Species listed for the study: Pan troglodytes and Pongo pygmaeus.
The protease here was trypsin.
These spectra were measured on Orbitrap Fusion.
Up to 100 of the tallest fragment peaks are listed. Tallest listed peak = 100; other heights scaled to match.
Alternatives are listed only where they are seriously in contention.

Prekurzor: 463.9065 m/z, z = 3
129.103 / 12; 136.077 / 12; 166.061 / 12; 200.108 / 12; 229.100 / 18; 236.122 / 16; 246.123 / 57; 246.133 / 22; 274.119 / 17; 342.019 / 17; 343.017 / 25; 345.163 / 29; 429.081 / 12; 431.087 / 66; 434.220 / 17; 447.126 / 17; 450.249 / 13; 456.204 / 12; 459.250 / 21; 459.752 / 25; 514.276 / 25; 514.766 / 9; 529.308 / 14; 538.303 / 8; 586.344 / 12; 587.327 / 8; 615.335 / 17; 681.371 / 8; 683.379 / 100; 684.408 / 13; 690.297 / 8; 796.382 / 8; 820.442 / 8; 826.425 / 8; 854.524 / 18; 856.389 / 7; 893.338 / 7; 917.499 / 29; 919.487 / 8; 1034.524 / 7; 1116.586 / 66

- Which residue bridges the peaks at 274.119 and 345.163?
  A gap of 71.044 fits alanine (A), residue mass 71.037.

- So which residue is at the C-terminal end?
  Arginine (R).

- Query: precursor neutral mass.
  Subtract 1.00728 from the m/z and multiply the result by 3: 1388.698 Da.

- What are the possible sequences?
  1. C(cam)LAQPHPGTGVPR | 99%

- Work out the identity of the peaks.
  y(5) 529.308, y(7) 683.379, y(8) 820.442, y(9) 917.499, y(9) 2+ 459.250, y(11) 1116.586, y(12) 2+ 615.335, b(2) 274.119, b(3) 345.163, y(9)-H2O 2+ 450.249, y(10)-H2O 2+ 514.276, y(10)-NH3 2+ 514.766, b(6)-NH3 690.297, a(2) 246.123

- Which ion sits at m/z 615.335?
  The signal at m/z 615.335 is annotated y(12) 2+: the last 12 residues (LAQPHPGTGVPR), charge 2+.

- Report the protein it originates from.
  IQ domain-containing protein N (IQCN, A0A6D2WWB7, Pan troglodytes), residues 582 to 594 (shared; other genes: 1).

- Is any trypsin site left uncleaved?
  Count: 0.

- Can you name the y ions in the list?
  y5, y7, y8, y9, y11 and y12.